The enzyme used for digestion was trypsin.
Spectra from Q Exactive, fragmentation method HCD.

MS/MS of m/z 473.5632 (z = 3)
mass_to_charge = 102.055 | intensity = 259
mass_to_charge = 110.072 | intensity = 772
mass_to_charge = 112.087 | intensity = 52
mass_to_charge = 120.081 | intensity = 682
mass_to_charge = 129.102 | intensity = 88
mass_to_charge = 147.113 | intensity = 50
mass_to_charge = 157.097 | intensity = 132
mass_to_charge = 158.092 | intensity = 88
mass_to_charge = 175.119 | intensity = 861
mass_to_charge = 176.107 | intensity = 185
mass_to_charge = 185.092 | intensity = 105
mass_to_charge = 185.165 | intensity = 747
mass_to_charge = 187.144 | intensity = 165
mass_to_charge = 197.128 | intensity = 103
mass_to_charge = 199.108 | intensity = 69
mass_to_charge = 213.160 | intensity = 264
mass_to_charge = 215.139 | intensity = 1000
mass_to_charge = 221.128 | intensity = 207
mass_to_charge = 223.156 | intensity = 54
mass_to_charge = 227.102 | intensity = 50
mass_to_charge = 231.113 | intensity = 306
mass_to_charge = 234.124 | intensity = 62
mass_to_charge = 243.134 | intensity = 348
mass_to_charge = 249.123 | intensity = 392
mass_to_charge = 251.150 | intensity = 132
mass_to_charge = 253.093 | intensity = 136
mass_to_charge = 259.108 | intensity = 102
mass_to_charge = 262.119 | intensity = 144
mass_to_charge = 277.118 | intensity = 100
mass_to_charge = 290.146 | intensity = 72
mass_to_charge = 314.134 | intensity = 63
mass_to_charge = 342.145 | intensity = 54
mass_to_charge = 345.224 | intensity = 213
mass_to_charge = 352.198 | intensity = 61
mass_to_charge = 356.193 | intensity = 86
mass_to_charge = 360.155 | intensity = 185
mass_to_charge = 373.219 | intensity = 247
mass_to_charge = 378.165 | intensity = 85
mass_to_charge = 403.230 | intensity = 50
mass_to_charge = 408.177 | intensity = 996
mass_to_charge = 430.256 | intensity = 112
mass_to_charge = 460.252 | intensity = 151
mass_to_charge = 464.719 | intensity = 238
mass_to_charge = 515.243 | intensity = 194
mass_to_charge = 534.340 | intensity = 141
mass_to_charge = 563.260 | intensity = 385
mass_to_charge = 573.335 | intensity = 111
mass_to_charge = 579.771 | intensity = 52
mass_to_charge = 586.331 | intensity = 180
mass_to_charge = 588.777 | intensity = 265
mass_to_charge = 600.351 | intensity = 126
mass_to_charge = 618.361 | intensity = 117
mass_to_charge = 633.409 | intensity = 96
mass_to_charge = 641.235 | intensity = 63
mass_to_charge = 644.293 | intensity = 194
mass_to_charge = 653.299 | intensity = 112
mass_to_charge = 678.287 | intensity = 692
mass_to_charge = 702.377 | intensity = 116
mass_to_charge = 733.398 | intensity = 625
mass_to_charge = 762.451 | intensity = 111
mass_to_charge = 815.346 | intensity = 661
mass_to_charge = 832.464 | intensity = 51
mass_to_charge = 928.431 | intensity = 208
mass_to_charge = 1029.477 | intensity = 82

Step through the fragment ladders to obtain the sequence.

The uncharged mass of the precursor at m/z 473.5632 (3+) is 1417.668 Da.

y ladder, read from the C-terminal end, beginning with water plus a proton (19.018):
y1 175.119: +156.101 = R
y2 290.146: +115.027 = D
y3 403.230: +113.084 = L/I
y4 563.260: +160.030 = C(+57.02)
y5 678.287: +115.027 = D
y6 815.346: +137.059 = H
y7 928.431: +113.085 = L/I
y8 1029.477: +101.046 = T
Going from the last y ion to the whole peptide (MH+): 389.20 = residues not identified by this step

Reading, N- to C-terminus: [389.20]TLHDC(cam)LDR (unresolved stretches are given as masses). Read L as L or I.

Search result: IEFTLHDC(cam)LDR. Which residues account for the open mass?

Gap 389.20 -> IEF (389.195)
Calculated mass 1417.666 Da; observed 1417.668 Da.

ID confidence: 0.99
Ions assigned:
102.06	immonium E
110.07	immonium H
112.09	immonium R-NH3
120.08	immonium F
158.09	y1-NH3
175.12	y1
215.14	a2
221.13	int. FT-CO
223.16	int. LH-CO
231.11	int. FT-H2O
243.13	b2
249.12	int. FT
251.15	int. LH
253.09	int. HD
259.11	int. EF-H2O
277.12	int. EF
290.15	y2
352.20	int. TLH
360.16	int. EFT-H2O
378.17	int. EFT
403.23	y3
408.18	y6++
464.72	y7++
515.24	y8++
563.26	y4
579.77	y9-H2O++
588.78	y9++
644.29	y10-H2O++
653.30	y10++
678.29	y5
815.35	y6
928.43	y7
1029.48	y8